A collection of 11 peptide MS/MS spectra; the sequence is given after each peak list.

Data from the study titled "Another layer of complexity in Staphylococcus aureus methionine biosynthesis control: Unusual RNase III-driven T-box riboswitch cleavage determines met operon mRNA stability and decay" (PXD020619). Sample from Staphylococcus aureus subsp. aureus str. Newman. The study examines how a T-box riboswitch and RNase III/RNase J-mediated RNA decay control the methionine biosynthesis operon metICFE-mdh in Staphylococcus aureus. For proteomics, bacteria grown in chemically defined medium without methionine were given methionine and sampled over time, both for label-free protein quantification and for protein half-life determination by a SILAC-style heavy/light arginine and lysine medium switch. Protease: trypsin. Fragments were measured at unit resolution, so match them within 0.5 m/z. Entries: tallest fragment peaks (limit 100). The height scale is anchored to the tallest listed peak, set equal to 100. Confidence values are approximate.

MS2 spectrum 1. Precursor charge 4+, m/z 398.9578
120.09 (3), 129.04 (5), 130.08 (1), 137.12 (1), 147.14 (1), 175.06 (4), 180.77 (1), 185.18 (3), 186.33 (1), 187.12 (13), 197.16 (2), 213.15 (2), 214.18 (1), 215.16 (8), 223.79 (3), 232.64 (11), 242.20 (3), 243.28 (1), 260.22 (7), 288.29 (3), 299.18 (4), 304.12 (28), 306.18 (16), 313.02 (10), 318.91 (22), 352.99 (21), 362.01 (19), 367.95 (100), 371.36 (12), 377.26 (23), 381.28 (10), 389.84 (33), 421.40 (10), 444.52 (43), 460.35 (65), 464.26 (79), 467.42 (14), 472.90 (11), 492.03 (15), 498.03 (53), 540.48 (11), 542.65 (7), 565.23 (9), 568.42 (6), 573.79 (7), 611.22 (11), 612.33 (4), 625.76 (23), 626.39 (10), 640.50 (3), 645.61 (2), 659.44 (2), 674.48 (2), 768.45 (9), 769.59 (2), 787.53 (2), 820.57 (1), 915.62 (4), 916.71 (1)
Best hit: TLKPEKDGLFC(cam)ER
Certainty: 99%
Peak annotations: 175.06 (y1+), 304.12 (y2+), 464.26 (y3+), 232.64 (y3++), 611.22 (y4+), 306.18 (y4++), 625.76 (y10++), 460.35 (y11+++), 498.03 (y12+++), 215.16 (b2+), 492.03 (b9++), 565.23 (b10++), 377.26 (b10+++), 645.61 (b11++), 568.42 (y9-H2O++), 197.16 (b2-H2O+), 187.12 (a2+), 120.09 (imm F), 612.33 (y4+ isotope)

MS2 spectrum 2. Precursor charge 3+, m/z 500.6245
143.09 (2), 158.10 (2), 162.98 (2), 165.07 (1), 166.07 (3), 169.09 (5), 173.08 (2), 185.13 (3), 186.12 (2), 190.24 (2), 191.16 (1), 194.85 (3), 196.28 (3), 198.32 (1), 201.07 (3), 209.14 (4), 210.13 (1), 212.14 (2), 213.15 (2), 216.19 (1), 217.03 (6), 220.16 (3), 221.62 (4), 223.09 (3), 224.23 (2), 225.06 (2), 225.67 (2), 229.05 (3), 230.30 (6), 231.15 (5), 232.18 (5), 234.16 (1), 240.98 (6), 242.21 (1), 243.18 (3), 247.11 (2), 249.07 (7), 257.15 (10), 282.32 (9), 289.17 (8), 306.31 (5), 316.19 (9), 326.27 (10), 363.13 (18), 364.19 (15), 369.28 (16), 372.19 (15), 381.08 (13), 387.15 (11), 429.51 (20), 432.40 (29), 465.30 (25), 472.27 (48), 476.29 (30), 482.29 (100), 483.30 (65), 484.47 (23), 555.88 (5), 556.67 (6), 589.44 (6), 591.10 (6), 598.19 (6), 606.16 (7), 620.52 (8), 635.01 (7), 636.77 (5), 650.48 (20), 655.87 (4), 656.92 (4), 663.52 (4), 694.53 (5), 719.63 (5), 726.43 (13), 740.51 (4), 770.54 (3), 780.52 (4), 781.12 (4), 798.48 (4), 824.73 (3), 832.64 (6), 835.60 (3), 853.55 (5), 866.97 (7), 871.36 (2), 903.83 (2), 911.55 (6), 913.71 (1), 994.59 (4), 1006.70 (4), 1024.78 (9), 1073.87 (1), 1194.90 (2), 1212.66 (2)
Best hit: SIIIDAIGQLIGMR
Certainty: 90%
Peak annotations: 306.31 (y2+), 363.13 (y3+), 476.29 (y4+), 589.44 (y5+), 650.48 (y12++), 201.07 (b2+), 726.43 (b7+), 911.55 (b9+), 1024.78 (b10+), 1194.90 (b12+), 663.52 (b13++), 289.17 (y2-NH3+)

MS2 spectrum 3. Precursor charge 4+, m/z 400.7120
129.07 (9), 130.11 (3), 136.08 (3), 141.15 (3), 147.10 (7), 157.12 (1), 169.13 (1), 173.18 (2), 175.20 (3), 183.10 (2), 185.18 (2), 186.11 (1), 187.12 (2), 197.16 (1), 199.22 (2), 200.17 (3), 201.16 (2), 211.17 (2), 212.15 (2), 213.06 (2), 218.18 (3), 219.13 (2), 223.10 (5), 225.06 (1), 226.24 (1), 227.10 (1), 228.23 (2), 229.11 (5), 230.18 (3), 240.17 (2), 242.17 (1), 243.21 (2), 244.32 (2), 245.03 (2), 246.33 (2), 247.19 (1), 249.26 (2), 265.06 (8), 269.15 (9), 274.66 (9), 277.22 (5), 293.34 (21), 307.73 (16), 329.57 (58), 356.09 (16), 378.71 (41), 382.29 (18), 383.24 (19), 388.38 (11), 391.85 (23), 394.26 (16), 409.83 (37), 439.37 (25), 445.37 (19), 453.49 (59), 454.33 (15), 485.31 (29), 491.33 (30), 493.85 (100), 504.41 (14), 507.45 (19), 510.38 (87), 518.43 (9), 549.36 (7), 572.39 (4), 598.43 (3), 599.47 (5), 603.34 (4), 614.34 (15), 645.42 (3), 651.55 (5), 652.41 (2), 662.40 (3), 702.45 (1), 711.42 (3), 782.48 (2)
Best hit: AGEKVEPAMIENRR
Certainty: 99%
Peak annotations: 175.20 (y1+), 409.83 (y6++), 493.85 (y8++), 329.57 (y8+++), 491.33 (y12+++), 510.38 (y13+++), 129.07 (b2+), 485.31 (b5+), 243.21 (b5++), 614.34 (b6+), 307.73 (b6++), 711.42 (b7+), 356.09 (b7++), 782.48 (b8+), 391.85 (b8++), 445.37 (y3+ or y7++)

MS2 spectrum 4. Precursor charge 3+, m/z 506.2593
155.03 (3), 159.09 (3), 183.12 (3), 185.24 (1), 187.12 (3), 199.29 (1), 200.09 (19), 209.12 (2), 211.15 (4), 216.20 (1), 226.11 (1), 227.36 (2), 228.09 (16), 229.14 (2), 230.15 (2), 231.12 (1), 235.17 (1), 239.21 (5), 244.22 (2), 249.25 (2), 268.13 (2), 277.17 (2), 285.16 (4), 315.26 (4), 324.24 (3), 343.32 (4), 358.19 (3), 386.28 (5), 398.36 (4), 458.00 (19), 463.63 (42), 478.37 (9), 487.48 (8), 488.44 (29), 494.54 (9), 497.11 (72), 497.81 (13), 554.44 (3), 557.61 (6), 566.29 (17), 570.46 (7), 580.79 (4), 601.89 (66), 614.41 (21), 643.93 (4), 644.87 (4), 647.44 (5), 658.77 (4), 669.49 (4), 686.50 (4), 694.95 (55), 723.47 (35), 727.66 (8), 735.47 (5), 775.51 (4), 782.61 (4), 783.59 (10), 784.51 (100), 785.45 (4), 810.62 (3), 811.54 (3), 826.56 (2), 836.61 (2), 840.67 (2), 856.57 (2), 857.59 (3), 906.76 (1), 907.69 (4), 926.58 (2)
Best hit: AGWAEVKQEEIEK
Certainty: 98%
Peak annotations: 647.44 (y5+), 775.51 (y6+), 566.29 (y9++), 601.89 (y10++), 694.95 (y11++), 463.63 (y11+++), 723.47 (y12++), 315.26 (b3+), 386.28 (b4+), 614.41 (b6+), 159.09 (imm W)

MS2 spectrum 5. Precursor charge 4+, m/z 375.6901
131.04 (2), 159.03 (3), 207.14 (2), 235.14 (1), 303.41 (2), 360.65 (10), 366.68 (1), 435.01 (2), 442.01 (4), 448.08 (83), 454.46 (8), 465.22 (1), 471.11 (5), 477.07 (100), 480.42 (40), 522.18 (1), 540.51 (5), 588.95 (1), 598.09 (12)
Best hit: ASFDGDKKDFLEK
Certainty: 90%
Peak annotations: 454.46 (y7++), 540.51 (y9++), 360.65 (y9+++), 598.09 (y10++), 448.08 (y11+++), 477.07 (y12+++), 159.03 (b2+), 442.01 (y11-H2O+++)

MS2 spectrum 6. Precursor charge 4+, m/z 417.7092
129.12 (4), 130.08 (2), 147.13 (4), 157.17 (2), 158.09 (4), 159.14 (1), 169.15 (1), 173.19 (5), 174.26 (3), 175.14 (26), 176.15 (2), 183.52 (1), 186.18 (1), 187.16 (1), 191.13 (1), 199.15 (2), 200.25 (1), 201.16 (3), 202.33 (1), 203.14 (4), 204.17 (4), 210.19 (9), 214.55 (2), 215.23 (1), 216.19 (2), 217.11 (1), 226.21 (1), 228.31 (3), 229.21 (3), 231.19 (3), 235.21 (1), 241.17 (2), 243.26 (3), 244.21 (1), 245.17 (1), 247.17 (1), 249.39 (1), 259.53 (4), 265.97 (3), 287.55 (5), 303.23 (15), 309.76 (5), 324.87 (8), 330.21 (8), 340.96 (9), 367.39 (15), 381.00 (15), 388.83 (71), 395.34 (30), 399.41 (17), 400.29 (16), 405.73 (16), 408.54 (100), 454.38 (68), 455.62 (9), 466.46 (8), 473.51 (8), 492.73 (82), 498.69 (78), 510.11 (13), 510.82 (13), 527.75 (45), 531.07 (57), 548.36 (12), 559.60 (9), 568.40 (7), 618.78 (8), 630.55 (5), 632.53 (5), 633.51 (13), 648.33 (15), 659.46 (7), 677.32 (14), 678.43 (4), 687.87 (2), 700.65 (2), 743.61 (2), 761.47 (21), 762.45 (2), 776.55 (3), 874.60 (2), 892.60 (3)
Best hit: SSEKTDLMVEESKGK
Certainty: 99%
Peak annotations: 204.17 (y2+), 210.19 (y4++), 548.36 (y5+), 677.32 (y6+), 776.55 (y7+), 388.83 (y7++), 454.38 (y8++), 303.23 (y8+++), 510.82 (y9++), 340.96 (y9+++), 568.40 (y10++), 618.78 (y11++), 498.69 (y13+++), 527.75 (y14+++), 175.14 (b2+), 648.33 (b6+), 324.87 (b6++), 129.12 (y1-H2O+), 659.46 (y6-H2O+), 761.47 (b7+ or b14++), 678.43 (y6+ isotope)

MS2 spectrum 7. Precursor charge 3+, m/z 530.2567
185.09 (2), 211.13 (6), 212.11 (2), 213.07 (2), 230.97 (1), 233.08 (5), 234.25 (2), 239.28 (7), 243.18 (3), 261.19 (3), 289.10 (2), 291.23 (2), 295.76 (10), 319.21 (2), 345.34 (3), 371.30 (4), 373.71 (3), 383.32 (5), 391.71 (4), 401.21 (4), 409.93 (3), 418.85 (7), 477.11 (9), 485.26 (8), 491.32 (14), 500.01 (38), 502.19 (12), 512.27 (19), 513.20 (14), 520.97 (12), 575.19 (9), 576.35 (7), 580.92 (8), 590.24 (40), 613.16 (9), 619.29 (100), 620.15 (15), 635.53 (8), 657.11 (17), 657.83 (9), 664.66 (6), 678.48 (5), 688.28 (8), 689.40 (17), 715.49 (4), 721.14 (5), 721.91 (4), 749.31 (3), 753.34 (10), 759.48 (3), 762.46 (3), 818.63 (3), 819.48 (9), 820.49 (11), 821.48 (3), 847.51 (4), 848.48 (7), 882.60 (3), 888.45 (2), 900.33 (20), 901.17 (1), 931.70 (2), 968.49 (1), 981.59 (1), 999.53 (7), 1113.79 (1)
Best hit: METIYDFVVETNK
Certainty: 90%
Peak annotations: 491.32 (y4+), 590.24 (y5+), 295.76 (y5++), 689.40 (y6+), 418.85 (y7++), 753.34 (b6+), 900.33 (b7+), 999.53 (b8+), 500.01 (b8++), 819.48 (y7-NH3+), 233.08 (a2+), 901.17 (b7+ isotope)

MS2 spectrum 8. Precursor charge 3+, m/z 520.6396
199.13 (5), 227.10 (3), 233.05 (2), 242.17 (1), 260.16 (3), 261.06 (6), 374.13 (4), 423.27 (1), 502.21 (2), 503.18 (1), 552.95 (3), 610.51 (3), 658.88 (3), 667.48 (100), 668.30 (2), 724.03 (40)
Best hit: ILNDILEKDVIFK
Certainty: 90%
Peak annotations: 552.95 (y9++), 610.51 (y10++), 667.48 (y11++), 724.03 (y12++), 227.10 (b2+), 199.13 (a2+)

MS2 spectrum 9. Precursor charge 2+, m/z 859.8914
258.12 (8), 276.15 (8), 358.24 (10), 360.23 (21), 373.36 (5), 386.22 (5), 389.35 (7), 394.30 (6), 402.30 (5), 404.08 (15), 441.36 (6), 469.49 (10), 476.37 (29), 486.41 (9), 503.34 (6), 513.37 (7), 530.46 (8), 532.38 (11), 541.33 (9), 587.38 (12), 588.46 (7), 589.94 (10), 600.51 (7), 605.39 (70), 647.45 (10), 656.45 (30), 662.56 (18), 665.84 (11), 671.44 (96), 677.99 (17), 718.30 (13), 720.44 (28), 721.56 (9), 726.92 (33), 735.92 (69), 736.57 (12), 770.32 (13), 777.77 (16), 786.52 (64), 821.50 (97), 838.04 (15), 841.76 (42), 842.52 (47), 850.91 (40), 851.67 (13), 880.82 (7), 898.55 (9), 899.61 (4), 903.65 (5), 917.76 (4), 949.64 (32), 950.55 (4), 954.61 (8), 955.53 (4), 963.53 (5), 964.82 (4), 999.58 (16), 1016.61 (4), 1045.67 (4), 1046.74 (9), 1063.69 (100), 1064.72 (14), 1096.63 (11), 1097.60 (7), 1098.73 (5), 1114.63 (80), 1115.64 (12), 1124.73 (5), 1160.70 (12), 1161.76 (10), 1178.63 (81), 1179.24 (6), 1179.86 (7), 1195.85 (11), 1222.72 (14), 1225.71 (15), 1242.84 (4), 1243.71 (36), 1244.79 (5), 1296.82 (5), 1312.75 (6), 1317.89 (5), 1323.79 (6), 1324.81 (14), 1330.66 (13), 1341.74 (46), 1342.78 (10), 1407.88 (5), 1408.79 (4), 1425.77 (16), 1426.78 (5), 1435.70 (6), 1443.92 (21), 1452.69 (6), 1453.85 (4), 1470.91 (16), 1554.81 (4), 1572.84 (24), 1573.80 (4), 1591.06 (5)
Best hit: FTEYDNKTDESIEK
Certainty: 99%
Peak annotations: 276.15 (y2+), 389.35 (y3+), 476.37 (y4+), 605.39 (y5+), 720.44 (y6+), 821.50 (y7+), 949.64 (y8+), 1063.69 (y9+), 532.38 (y9++), 1178.63 (y10+), 589.94 (y10++), 1341.74 (y11+), 671.44 (y11++), 1470.91 (y12+), 735.92 (y12++), 786.52 (y13++), 541.33 (b4+), 656.45 (b5+), 770.32 (b6+), 898.55 (b7+), 999.58 (b8+), 1114.63 (b9+), 1243.71 (b10+), 1330.66 (b11+), 1572.84 (b13+), 587.38 (y5-H2O+), 1045.67 (y9-H2O+), 1160.70 (y10-H2O+), 1323.79 (y11-H2O+), 1324.81 (y11-NH3+), 662.56 (y11-H2O++), 1452.69 (y12-H2O+), 360.23 (b3-H2O+), 1096.63 (b9-H2O+), 1225.71 (b10-H2O+), 1312.75 (b11-H2O+), 1425.77 (b12-H2O+), 513.37 (a4+), 850.91 (precursor-H2O++), 721.56 (y6+ isotope), 899.61 (b7+ isotope), 950.55 (y8+ isotope), 1064.72 (y9+ isotope), 1115.64 (b9+ isotope), 1161.76 (y10-H2O+ isotope), 1244.79 (b10+ isotope), 1342.78 (y11+ isotope), 1573.80 (b13+ isotope)

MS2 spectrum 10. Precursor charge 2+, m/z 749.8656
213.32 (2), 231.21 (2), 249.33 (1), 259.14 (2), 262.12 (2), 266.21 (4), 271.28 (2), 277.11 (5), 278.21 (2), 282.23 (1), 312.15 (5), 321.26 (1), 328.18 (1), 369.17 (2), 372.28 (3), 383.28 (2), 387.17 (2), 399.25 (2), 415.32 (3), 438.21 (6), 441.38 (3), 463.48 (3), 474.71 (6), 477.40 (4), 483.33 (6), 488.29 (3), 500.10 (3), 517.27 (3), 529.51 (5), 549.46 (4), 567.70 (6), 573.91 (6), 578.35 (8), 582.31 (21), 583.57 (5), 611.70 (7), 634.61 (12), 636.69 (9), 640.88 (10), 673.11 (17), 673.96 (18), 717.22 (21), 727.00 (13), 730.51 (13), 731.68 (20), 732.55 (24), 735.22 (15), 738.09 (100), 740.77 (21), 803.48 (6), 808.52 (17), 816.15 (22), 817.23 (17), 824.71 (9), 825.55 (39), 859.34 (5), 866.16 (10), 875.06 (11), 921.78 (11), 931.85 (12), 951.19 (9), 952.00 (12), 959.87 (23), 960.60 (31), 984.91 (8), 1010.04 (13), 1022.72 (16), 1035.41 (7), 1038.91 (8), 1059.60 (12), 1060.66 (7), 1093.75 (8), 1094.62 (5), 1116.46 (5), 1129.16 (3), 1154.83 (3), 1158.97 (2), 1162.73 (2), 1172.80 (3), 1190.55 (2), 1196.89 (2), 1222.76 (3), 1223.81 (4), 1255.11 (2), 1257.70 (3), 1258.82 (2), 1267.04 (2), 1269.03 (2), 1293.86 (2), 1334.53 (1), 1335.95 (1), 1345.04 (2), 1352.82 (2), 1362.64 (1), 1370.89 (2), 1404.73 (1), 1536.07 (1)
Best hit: FEEATIETDKTSK
Certainty: 90%
Peak annotations: 463.48 (y4+), 808.52 (y7+), 1022.72 (y9+), 1093.75 (y10+), 1222.76 (y11+), 477.40 (b4+), 1352.82 (b12+), 921.78 (y8+ or b8+), 1094.62 (y10+ isotope)

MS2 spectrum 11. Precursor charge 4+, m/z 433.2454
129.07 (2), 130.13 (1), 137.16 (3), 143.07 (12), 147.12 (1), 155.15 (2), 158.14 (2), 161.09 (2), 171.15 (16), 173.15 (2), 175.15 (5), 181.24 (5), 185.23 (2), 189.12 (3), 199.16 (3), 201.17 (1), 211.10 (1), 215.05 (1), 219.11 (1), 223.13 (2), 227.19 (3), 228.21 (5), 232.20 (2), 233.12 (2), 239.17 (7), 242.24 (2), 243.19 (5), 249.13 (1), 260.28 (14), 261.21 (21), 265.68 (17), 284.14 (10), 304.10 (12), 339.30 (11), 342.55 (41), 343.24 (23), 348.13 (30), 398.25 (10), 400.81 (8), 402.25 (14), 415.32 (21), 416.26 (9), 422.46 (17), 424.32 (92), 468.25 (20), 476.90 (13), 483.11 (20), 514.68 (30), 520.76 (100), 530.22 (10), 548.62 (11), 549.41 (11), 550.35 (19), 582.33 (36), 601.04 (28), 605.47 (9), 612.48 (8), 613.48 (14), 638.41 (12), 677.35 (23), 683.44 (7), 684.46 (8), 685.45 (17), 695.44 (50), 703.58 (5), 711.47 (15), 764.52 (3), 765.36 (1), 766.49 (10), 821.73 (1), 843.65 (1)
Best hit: GIIGSKPPHVLTPEER
Certainty: 99%
Peak annotations: 175.15 (y1+), 304.10 (y2+), 530.22 (y4+), 265.68 (y4++), 422.46 (y7++), 695.44 (y12++), 483.11 (y13+++), 520.76 (y14+++), 171.15 (b2+), 284.14 (b3+), 550.35 (b11++), 601.04 (b12++), 143.07 (a2+)